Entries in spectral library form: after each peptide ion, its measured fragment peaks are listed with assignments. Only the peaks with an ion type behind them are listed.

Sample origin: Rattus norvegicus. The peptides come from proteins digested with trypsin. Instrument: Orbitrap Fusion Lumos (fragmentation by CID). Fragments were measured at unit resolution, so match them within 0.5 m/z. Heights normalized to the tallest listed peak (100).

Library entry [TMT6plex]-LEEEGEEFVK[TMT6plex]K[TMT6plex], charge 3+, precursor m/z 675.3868
343.16 [19](b1)  376.25 [30](y1)  472.19 [28](b2)  490.37 [100](y4++)  554.92 [60](y5++)
601.29 [31](b3)  647.84 [62](y7++)  669.45 [24](precursor-H2O+++)  703.42 [12](y8-H2O++)  712.42 [51](y8++ or b4-H2O)
730.36 [32](b4)  733.37 [40](y2)  768.02 [13](y9-H2O++)  777.07 [52](y9++)  787.44 [7](b5)
825.13 [54](b10++)  832.55 [34](y3)  841.50 [60](y10++)  916.49 [41](b6)  1045.49 [46](b7)
1046.40 [8](b7 isotope)  1192.60 [12](b8)  1291.64 [14](b9)
How sure: 0.99

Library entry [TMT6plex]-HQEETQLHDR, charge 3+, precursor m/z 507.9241
175.12 [7](y1)  248.13 [4](b2++)  290.14 [5](y2)  312.68 [11](b3++)  367.20 [14](b1)
368.32 [4](b1 isotope)  377.26 [25](b4++)  385.26 [13](y6++)  427.37 [38](y3 or b5++)  482.87 [20](b6-H2O++)
491.79 [39](b6++)  502.21 [100](precursor-H2O+++)  540.24 [22](y4)  541.19 [8](y4 isotope)  548.56 [9](b7++)
569.46 [8](y9-H2O++)  578.39 [4](y9++)  616.95 [9](b8++)  624.30 [7](b3)  668.36 [11](y5)
669.27 [5](y5 isotope)  674.47 [20](b9++)  753.34 [9](b4)  754.34 [4](b4 isotope)  769.36 [12](y6)
770.31 [5](y6 isotope)  854.36 [5](b5)
How sure: 0.99

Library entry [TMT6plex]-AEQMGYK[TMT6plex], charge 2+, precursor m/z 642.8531
273.25 [15](a1)  301.13 [25](b1)  376.26 [49](y1)  402.25 [16](a2)  430.25 [78](b2)
530.29 [8](a3)  539.33 [19](y2)  558.26 [60](b3)  596.35 [91](y3)  597.34 [6](y3 isotope)
634.08 [100](precursor-H2O++)  661.29 [11](a4)  689.34 [50](b4)  727.34 [64](y4)  746.35 [25](b5)
838.38 [35](y5-NH3)  855.41 [71](y5)  881.40 [15](a6)  909.41 [43](b6)  966.46 [9](y6-H2O)
984.47 [56](y6)
How sure: 0.99